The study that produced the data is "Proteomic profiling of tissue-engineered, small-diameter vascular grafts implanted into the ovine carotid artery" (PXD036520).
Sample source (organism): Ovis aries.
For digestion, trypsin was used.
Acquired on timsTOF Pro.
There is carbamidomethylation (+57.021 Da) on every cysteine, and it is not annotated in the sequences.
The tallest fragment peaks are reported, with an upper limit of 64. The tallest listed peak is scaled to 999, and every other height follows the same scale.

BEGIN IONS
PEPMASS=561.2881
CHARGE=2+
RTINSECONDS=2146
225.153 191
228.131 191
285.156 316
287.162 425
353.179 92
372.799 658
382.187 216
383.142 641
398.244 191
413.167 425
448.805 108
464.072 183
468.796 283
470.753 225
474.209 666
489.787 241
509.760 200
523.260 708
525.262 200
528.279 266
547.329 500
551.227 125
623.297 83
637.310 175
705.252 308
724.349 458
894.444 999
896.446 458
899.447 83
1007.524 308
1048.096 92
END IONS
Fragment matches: 523.260 [y4], 637.310 [y5 +N], 724.349 [y6 +S], 894.444 [y8 +GL], 1007.524 [y9 +L], 228.131 [b2 +(+43.01)-AL], 285.156 [b3 +G], 398.244 [b4 +L]
Sequence: (+43.01)-ALGLSNFNSR, probability 80%